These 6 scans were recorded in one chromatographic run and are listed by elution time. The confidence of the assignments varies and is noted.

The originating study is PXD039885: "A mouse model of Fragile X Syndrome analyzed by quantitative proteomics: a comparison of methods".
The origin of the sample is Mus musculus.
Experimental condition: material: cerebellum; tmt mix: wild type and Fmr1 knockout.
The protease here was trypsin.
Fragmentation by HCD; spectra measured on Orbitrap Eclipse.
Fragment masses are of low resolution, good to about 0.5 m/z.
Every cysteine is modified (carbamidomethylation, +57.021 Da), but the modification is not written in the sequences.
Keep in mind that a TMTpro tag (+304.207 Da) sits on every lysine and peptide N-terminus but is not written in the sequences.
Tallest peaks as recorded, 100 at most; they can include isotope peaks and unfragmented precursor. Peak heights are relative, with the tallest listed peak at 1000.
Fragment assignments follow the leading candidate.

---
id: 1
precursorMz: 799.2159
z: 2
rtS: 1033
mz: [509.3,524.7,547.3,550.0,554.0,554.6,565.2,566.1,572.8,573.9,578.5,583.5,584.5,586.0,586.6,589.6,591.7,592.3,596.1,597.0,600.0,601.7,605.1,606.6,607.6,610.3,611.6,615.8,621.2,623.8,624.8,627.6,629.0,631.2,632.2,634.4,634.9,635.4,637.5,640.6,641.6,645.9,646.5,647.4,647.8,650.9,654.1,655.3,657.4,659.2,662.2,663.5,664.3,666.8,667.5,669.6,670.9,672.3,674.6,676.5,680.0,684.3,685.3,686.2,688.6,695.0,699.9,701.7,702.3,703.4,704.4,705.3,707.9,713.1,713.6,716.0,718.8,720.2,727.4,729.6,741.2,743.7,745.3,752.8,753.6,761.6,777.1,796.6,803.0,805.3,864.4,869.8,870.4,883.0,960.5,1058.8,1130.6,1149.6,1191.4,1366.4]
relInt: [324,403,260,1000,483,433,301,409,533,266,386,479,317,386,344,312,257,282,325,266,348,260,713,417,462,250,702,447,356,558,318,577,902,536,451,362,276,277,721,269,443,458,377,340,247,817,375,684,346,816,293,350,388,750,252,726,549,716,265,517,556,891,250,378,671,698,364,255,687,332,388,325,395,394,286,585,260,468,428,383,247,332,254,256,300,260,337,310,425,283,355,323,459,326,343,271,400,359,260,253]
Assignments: none made
Shortlist: unknown

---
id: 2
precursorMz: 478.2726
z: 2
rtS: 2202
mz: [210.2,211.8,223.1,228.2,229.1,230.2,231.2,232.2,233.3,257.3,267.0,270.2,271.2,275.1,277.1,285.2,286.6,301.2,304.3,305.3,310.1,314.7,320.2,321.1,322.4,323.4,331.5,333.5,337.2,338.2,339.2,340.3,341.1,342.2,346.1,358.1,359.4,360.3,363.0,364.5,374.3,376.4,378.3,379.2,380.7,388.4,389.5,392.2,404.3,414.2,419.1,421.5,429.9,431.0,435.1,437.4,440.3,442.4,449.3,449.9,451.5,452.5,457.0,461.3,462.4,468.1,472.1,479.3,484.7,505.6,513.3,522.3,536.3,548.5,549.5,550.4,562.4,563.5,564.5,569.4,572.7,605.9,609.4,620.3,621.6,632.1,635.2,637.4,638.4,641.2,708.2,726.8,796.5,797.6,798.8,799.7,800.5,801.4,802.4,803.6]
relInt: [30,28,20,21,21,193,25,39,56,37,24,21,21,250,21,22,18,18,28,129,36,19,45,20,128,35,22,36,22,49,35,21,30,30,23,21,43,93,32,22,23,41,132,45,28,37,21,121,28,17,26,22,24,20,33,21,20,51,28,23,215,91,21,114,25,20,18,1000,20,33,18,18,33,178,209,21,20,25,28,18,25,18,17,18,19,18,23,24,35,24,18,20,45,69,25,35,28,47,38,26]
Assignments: none made
Shortlist: unidentified

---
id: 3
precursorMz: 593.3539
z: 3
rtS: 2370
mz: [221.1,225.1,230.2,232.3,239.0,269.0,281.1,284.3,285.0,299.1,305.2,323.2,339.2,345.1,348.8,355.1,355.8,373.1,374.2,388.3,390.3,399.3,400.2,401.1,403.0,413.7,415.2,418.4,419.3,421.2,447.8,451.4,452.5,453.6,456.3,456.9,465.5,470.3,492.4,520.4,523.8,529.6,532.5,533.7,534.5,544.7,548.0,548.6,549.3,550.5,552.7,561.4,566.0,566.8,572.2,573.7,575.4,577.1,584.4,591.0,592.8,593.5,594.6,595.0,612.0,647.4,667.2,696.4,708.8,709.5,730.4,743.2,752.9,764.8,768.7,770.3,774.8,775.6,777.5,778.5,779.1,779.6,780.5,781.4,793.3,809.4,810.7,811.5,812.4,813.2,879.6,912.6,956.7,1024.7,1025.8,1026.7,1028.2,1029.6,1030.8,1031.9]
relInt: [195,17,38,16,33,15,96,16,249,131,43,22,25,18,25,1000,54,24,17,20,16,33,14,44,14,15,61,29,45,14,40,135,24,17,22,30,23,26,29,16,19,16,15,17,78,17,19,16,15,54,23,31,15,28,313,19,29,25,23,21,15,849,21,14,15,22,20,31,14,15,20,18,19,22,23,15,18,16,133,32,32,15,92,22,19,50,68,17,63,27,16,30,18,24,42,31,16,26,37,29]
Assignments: none made
Shortlist: unidentified

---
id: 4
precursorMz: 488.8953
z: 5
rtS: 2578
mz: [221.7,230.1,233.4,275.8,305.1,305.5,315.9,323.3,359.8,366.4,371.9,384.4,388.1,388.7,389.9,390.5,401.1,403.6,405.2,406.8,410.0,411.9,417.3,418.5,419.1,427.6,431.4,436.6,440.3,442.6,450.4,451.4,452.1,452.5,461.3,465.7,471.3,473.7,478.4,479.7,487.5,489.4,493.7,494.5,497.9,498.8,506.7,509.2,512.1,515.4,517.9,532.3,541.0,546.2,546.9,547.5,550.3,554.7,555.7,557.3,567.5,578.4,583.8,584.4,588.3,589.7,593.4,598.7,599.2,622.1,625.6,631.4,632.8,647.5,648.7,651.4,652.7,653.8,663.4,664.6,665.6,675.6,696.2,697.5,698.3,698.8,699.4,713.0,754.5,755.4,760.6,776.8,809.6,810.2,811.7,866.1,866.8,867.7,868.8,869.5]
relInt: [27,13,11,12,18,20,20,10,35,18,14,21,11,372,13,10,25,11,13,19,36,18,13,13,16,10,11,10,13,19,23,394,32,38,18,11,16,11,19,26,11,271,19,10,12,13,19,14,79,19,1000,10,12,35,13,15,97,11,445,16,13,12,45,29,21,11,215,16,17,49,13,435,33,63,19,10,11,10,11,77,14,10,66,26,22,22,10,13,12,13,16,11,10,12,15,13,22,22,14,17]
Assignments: none made
Shortlist: not identified

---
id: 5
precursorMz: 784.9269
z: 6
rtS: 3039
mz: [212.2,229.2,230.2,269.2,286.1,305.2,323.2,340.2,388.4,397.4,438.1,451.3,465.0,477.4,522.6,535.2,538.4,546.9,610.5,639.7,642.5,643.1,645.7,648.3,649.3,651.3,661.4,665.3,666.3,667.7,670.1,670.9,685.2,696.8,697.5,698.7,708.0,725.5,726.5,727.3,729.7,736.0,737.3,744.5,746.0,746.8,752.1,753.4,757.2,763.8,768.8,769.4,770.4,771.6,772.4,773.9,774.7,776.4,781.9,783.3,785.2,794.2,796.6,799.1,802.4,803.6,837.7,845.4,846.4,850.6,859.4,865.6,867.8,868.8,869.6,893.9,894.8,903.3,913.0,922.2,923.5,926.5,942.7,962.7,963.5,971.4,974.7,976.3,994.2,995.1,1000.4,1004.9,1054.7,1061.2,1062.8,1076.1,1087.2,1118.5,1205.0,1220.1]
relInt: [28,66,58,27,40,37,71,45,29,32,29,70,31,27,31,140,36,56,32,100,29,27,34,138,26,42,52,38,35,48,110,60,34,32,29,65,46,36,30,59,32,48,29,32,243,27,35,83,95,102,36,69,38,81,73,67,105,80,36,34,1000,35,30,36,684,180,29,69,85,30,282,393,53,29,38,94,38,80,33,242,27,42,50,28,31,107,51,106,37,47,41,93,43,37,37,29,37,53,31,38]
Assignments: none made
Shortlist: unidentified

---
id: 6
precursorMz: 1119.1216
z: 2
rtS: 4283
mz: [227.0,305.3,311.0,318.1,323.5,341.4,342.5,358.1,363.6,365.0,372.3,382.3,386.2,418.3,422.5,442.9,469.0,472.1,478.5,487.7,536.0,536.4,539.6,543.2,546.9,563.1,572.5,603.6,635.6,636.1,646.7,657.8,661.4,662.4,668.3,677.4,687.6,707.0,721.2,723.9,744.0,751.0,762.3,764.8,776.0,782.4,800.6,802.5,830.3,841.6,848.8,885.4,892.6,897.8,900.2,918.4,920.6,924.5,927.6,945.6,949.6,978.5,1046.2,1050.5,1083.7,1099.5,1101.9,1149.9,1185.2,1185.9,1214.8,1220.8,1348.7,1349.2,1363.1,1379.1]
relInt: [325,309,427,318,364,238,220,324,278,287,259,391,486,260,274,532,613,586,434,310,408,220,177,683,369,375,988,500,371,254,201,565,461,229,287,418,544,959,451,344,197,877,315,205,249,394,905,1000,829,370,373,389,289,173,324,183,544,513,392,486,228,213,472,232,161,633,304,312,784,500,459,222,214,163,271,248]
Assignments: none made
Shortlist: unassigned